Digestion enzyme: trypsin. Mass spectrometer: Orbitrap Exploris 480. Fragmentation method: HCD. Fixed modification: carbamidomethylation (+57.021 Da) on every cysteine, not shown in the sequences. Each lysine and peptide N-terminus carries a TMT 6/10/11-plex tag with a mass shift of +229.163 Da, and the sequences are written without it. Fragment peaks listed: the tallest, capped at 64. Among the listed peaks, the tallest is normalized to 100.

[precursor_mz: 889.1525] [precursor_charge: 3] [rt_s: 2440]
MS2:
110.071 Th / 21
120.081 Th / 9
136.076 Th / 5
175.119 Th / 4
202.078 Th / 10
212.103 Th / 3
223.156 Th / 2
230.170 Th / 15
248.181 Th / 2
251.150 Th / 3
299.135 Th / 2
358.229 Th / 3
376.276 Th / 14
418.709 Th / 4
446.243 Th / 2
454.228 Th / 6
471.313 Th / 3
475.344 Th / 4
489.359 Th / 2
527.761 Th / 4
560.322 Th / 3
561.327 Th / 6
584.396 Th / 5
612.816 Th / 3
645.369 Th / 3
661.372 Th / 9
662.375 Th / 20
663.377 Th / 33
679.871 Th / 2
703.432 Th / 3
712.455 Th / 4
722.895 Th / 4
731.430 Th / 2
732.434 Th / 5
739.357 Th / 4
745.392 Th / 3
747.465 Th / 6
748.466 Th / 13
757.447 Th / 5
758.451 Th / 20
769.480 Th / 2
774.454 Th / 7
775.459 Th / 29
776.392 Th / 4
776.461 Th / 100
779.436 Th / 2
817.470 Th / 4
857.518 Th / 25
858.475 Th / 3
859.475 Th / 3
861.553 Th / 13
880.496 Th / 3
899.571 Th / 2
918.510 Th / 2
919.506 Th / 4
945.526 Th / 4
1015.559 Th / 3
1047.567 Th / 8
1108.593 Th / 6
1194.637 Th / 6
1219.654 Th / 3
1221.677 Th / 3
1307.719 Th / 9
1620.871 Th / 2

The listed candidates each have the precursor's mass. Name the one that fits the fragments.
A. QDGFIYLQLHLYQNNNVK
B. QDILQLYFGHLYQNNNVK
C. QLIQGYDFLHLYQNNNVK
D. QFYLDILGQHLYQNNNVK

The peptide is QLIQGYDFLHLYQNNNVK (C).

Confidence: secure, 99%
Marked peaks: 376.276 y1, 475.344 y2, 703.432 y4, 817.470 y5, 945.526 y6, 1108.593 y7, 1221.677 y8, 679.871 y9++, 358.229 b1, 471.313 b2, 584.396 b3, 712.455 b4, 769.480 b5, 1047.567 b7, 1194.637 b8, 1307.719 b9, 722.895 b10++, 779.436 b11++, 110.071 immonium H, 120.081 immonium F, 136.076 immonium Y, 230.170 intact tag